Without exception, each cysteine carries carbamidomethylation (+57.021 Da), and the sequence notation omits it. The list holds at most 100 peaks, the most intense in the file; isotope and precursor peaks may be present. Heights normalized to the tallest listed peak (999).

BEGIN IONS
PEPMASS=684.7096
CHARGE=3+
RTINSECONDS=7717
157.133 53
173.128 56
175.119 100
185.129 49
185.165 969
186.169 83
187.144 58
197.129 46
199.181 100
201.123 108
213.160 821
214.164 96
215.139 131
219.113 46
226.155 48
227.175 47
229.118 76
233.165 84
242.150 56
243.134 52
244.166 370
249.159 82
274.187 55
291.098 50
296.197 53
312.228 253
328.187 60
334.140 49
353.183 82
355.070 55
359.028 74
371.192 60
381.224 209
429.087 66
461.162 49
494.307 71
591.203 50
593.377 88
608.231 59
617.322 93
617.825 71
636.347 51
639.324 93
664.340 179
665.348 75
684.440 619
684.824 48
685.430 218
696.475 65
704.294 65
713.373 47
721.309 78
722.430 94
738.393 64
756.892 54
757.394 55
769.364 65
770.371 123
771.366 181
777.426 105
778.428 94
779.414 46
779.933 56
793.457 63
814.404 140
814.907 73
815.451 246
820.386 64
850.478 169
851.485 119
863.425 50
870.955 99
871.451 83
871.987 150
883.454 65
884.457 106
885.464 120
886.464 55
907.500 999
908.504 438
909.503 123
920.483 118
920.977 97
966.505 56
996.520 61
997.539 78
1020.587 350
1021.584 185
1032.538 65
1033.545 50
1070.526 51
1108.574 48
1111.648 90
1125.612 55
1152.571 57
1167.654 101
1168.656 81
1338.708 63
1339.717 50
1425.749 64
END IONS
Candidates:
* LVVLDSSGNFLGGAEVLHPK, probability 0.99
Chemical formula: C93H150N24O28
Monoisotopic mass: 2051.1051 Da
Mass error: +0.9 ppm
Matched intensity: 58%
Cleavages seen: 16 of 19
From protein: Selenocysteine-specific elongation factor (selB, O67141)
Protein positions: 323-342
Species: Aquifex aeolicus
Neutral mass: 2051.107 Da
Residues the ladder does not order: L1-V2, G8-N9, P19-K20
Peaks accounted for:
244.166: y2 +PK
381.224: y3 +H
494.307: y4 +L
593.377: y5 +V
722.430: y6 +E
793.457: y7 +A
850.478: y8 +G
907.500: y9 +G
1020.587: y10 +L
1167.654: y11 +F
1338.708: y13 +GN
1425.749: y14 +S
713.373: y14++
756.892: y15++ +S
814.404: y16++ +D
870.955: y17++ +L
920.483: y18++ +V
213.160: b2 +LV
312.228: b3 +V
885.464: b9
1032.538: b10 +F
226.155: y2-H2O
185.165: a2
201.123: int. LD-CO
229.118: int. LD
328.187: int. VLD
186.169: a2 isotope
214.164: b2 isotope
757.394: y15++ isotope
814.907: y16++ isotope
851.485: y8 isotope
871.451: y17++ isotope
886.464: b9 isotope
908.504: y9 isotope
909.503: y9 2nd isotope
920.977: y18++ isotope
1021.584: y10 isotope
1033.545: b10 isotope
1168.656: y11 isotope
1339.717: y13 isotope

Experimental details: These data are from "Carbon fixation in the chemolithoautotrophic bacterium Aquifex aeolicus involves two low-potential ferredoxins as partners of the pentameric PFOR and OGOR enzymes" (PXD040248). organism=Aquifex aeolicus. Conditions of this sample: strain: VF5; material: cells; medium: SME mineral medium with thiosulfate under H2/CO2; time: late exponential phase; extract: total protein extract (5% SDS), S-Trap digestion. Protease used: trypsin. Instrument: Q Exactive; fragmentation: HCD.